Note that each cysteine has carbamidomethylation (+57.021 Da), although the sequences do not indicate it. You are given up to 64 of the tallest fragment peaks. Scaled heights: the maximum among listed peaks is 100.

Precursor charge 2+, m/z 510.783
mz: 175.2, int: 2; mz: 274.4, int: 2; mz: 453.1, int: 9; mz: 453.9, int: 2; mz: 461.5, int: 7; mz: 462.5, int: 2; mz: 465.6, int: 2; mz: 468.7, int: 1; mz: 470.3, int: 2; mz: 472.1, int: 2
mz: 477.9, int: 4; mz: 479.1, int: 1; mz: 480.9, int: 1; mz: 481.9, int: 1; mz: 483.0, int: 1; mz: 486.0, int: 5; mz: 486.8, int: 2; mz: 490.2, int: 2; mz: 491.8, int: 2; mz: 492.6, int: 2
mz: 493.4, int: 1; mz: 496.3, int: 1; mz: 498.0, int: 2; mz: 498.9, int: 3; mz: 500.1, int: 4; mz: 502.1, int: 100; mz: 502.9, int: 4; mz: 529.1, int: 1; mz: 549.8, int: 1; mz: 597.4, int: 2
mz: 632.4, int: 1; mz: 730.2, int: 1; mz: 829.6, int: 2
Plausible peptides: {"QKS[+79.9663]PLLVR": 0.90}
Mods: phosphorylation on S3; Chemical formula: C42H78N13O14P; Calculated monoisotopic mass: 1019.5529 Da; Bond coverage: 0 of 7; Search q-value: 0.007; Protein's organism: Arabidopsis thaliana; Observed mass: 1019.551 Da
Interpreted peaks: [(502.1, "p-18^2"), (829.6, "b7-17")]

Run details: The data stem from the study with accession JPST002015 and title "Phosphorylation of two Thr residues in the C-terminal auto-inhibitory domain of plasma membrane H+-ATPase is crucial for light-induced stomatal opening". The sample was taken from Arabidopsis thaliana. Proteins were subjected to digestion with trypsin. For these measurements the instrument was LTQ Orbitrap. MS2 resolution: low (0.5 m/z tolerance).